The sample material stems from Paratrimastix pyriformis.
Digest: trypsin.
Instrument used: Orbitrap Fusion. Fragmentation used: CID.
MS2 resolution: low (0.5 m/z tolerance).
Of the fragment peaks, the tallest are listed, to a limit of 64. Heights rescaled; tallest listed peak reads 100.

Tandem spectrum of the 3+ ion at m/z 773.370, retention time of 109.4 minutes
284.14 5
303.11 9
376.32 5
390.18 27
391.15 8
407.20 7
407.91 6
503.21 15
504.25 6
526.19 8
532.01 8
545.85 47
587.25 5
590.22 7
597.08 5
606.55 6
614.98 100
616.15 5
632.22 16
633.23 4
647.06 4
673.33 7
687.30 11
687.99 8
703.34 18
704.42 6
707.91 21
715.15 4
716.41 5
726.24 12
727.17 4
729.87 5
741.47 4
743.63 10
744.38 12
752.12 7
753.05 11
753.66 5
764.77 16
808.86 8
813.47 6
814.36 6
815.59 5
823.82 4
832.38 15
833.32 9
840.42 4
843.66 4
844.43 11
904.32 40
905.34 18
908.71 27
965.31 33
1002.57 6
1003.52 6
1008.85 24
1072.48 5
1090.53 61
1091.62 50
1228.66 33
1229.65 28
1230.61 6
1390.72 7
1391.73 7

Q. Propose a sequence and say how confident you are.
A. (+229.16)-EAC(+57.02)GEQWPEGLEAEISQR
Confidence in the match: secure, 99%
Not ruled out: none in contention

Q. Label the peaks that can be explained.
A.
y2 303.11
y3 390.18
y4 503.21
y5 632.22
y6 703.34
y7 832.38
y9 1002.57
y11 1228.66
y11++ 614.98
y12++ 707.91
b3 590.22
b6 904.32
b7 1090.53
b7++ 545.85
b10++ 687.30
b11++ 743.63
b14++ 908.71
b15++ 965.31
b16++ 1008.85
y7-H2O 814.36
y3 isotope 391.15
y4 isotope 504.25
y5 isotope 633.23
y6 isotope 704.42
y7 isotope 833.32
b6 isotope 905.34
b7 isotope 1091.62
y11 isotope 1229.65

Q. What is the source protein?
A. Pyruvate, phosphate dikinase (PPDK, A0SNX6), residues 46 to 63.

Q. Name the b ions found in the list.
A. b3, b6, b7, b10, b11, b14, b15 and b16.

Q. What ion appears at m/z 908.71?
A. m/z 908.71 is b14++: the first 14 residues (EACGEQWPEGLEAE), charge 2+.

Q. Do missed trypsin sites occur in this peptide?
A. Missed cleavages: none.